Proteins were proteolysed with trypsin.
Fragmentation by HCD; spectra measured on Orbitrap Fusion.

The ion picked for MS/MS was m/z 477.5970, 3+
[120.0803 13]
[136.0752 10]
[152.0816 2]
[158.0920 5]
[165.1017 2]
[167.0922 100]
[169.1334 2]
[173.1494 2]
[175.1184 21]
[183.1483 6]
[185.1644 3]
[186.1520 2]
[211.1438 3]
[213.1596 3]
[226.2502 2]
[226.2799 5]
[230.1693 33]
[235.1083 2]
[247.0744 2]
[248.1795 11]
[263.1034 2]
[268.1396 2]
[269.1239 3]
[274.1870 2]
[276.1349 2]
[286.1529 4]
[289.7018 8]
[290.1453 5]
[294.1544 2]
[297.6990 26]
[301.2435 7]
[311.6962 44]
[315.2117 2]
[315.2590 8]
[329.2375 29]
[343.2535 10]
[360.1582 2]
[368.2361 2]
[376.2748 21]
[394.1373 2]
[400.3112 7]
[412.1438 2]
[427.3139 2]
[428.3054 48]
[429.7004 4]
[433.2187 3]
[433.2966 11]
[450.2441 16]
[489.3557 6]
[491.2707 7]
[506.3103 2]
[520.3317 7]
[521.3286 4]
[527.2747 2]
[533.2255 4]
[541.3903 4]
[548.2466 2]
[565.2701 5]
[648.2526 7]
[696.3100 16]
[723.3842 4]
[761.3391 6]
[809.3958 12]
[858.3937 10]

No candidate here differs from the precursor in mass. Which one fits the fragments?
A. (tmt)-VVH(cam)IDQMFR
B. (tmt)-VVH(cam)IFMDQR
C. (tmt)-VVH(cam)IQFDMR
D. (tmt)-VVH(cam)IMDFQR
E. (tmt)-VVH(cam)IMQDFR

D

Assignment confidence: 90%
Peaks accounted for:
175.1184 → y1
450.2441 → y3
565.2701 → y4
696.3100 → y5
809.3958 → y6
329.2375 → b1
428.3054 → b2
311.6962 → b3^2+
368.2361 → b4^2+
491.2707 → b6^2+
158.0920 → y1-NH3
286.1529 → y2-NH3
433.2187 → y3-NH3
548.2466 → y4-NH3
301.2435 → a1
400.3112 → a2
235.1083 → int. DF-CO
247.0744 → int. MD
263.1034 → int. DF
276.1349 → int. FQ
294.1544 → int. VH(cam)
360.1582 → int. IMD
120.0803 → Imm-F
230.1693 → intact tag